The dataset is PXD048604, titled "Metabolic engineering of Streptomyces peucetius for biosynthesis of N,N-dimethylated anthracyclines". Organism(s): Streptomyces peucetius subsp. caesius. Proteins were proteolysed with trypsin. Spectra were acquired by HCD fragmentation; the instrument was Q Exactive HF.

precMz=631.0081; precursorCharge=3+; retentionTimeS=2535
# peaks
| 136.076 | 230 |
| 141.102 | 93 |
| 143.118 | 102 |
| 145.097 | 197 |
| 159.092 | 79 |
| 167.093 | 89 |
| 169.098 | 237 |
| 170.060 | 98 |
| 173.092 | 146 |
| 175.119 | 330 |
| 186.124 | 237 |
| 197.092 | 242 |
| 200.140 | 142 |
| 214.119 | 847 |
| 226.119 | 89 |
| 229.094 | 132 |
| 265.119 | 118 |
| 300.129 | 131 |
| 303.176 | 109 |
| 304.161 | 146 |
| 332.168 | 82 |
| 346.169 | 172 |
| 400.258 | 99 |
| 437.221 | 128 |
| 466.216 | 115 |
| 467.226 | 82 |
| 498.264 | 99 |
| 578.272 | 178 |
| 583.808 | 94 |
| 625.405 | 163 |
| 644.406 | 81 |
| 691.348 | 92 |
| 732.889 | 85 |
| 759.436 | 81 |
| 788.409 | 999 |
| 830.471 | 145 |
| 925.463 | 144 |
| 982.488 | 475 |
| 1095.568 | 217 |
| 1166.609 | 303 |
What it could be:
- VNVNGGAIALGHPIGMSGAR (near certain)
Mods: none; Precursor mass error: +6.9 ppm; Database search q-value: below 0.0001; Protein match: Probable acetyl-CoA acetyltransferase (OGH68_25190, A0ABY6IBR1); Residues: 343-362; Neutral mass: 1890.002 Da
Annotated peaks:
175.119: y(1)
303.176: y(3)
578.272: y(6)
691.348: y(7)
788.409: y(8)
925.463: y(9)
982.488: y(10)
1095.568: y(11)
1166.609: y(12)
583.808: y(12)++
732.889: y(16)++
214.119: b(2)
197.092: b(2)-NH3
467.226: b(5)-NH3
186.124: a(2)
229.094: int NGG
300.129: int NGGA